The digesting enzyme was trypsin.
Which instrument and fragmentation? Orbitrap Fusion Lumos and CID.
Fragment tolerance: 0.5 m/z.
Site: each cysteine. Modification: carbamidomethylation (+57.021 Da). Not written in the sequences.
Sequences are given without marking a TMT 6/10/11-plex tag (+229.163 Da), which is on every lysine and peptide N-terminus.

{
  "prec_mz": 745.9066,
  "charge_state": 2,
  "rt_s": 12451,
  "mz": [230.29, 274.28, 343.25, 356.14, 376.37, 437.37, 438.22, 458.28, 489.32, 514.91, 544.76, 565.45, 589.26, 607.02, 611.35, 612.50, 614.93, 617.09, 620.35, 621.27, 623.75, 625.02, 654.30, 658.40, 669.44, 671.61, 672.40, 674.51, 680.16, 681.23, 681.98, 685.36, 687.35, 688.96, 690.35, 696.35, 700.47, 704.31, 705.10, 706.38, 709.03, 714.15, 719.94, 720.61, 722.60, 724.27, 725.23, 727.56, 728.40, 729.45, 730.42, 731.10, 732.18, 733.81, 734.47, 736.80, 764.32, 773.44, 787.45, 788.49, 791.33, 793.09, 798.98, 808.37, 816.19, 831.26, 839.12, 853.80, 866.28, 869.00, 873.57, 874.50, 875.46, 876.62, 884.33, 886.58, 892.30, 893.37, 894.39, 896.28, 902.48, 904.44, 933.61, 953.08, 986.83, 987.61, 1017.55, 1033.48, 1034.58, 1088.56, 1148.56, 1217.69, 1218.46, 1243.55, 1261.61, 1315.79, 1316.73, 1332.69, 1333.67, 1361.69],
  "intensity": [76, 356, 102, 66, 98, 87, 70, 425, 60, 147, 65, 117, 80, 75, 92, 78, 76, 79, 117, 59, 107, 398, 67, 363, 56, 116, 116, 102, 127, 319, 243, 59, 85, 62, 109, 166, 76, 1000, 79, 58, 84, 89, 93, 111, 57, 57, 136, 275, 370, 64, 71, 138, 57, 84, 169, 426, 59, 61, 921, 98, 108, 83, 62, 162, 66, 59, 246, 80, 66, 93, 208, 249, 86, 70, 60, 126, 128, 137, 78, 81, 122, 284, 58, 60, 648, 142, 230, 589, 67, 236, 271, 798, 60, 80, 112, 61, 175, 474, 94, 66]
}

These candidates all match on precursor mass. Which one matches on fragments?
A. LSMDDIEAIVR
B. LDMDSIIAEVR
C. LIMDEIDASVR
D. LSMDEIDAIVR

B fits best. Ion matches (b and y): 10 for A, 16 for B, 7 for C and 7 for D.

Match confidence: firm
Ion assignments: 274.28 is y2; 343.25 is b1; 458.28 is b2; 589.26 is b3; 700.47 is y6; 704.31 is b4; 736.80 is p-18^2; 773.44 is b5-18; 787.45 is y7; 788.49 is y7 iso1; 791.33 is b5; 902.48 is y8; 904.44 is b6; 1017.55 is b7; 1033.48 is y9; 1034.58 is y9 iso1; 1088.56 is b8; 1148.56 is y10; 1217.69 is b9; 1316.73 is b10